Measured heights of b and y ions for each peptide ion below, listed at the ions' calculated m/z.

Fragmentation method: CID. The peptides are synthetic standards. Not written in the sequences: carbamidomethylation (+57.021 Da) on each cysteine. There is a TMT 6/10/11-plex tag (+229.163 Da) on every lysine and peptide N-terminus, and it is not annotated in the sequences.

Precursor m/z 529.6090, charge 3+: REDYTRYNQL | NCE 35
193.6393 40 b1 2+
258.1606 60 b2 2+
315.6741 999 b3 2+
386.2713 10 b1
397.2057 20 b4 2+
447.7296 10 b5 2+
515.3139 90 b2
607.3118 20 b7 2+
630.3409 20 b3
664.3333 50 b8 2+
693.3679 10 y5
728.3625 90 b9 2+
794.4155 30 y6
957.4789 270 y7

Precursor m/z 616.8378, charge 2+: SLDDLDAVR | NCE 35
175.1190 40 y1
230.6293 240 y4 2+
274.1874 10 y2
317.2022 60 b1
344.6848 80 y6 2+
345.2245 719 y3
402.1983 20 y7 2+
430.2863 50 b2
458.7404 20 y8 2+
460.2514 60 y4
545.3132 539 b3
573.3355 969 y5
660.3402 919 b4
688.3624 390 y6
773.4243 90 b5
803.3893 50 y7
888.4512 999 b6
916.4734 70 y8
959.4883 260 b7
1058.5568 180 b8

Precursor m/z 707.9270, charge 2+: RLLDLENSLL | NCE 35
420.7789 10 b5 2+
485.3002 61 b6 2+
542.3217 81 b7 2+
585.8376 222 b8 2+
612.4395 30 b3
642.3797 999 b9 2+
688.3876 10 y6
727.4664 131 b4
840.5505 20 b5
969.5930 30 b6
1083.6360 20 b7
1170.6680 30 b8

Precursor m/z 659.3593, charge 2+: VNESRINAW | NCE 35
205.0972 40 y1
276.1343 50 y2
329.2386 220 b1
373.7008 30 y6 2+
390.1772 30 y3
408.2323 220 b5 2+
438.2221 10 y7 2+
443.2816 190 b2
464.7743 50 b6 2+
503.2613 20 y4
521.7958 360 b7 2+
557.3143 679 b8 2+
572.3242 999 b3
746.3944 939 y6
815.4573 70 b5
875.4370 90 y7
928.5413 30 b6
989.4799 480 y8
1042.5842 30 b7
1113.6213 30 b8

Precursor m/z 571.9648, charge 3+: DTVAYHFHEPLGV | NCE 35
175.1077 20 y2
288.1918 20 y3
345.1971 20 b1
385.2445 150 y4
399.7109 10 y7 2+
446.2448 20 b2
458.7399 160 b6 2+
468.2403 30 y8 2+
514.2871 689 y5
532.2742 30 b7 2+
545.3132 90 b3
549.7720 40 y9 2+
600.8036 150 b8 2+
616.3503 60 b4
634.8248 10 y11 2+
651.3461 50 y6
665.3249 999 b9 2+
685.3486 20 y12 2+
713.8513 100 b10 2+
770.3933 609 b11 2+
779.4137 220 b5
798.9041 579 b12 2+
916.4726 20 b6
1063.5410 10 b7

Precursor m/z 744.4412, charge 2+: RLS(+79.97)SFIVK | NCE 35
368.2520 10 y4 2+
376.2757 999 y1
377.1965 240 b4 2+
386.2713 250 b1
411.7680 40 y5 2+
475.3441 579 y2
495.2672 30 y6 2+
499.3554 210 b2
507.2728 20 b6 2+
551.8092 20 y7 2+
556.8069 390 b7 2+
588.4282 370 y3
666.3538 280 b3
735.4966 689 y4
753.3857 30 b4
822.5287 809 y5
900.4542 100 b5
989.5270 160 y6
1013.5383 390 b6
1102.6111 70 y7
1112.6067 539 b7